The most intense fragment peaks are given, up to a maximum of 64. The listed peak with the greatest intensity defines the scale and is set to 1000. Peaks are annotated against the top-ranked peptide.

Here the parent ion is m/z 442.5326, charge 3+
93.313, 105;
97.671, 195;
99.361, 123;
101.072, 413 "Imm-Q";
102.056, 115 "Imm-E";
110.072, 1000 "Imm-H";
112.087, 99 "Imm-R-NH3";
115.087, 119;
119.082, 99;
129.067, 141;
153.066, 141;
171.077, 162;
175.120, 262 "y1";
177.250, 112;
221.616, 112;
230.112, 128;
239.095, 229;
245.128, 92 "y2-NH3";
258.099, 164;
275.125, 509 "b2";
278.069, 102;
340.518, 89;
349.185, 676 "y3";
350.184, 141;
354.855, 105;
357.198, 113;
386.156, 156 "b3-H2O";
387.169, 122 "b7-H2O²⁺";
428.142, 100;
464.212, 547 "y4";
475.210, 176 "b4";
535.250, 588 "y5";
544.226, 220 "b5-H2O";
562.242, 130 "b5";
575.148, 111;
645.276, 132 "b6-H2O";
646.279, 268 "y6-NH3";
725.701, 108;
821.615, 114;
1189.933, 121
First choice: HHEASTQADSSR, firm, 99%
Theoretical neutral mass: 1324.5756 Da; Precursor mass error: +0.3 ppm; Share of listed intensity explained: 65%; Cleavages seen: 7 of 11; Protein match: Filaggrin (FLG, P20930); Neutral mass: 1324.576 Da

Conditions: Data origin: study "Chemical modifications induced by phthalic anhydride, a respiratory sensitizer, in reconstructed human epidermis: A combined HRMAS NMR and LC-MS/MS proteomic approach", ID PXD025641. Sample species: Homo sapiens. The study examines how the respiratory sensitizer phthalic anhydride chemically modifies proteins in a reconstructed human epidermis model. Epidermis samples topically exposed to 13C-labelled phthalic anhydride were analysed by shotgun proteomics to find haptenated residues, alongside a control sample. Experimental condition: material: reconstructed human epidermis; treatment: phthalic anhydride (13C). The enzyme used for digestion was trypsin. The mass spectrometer was Q Exactive HF.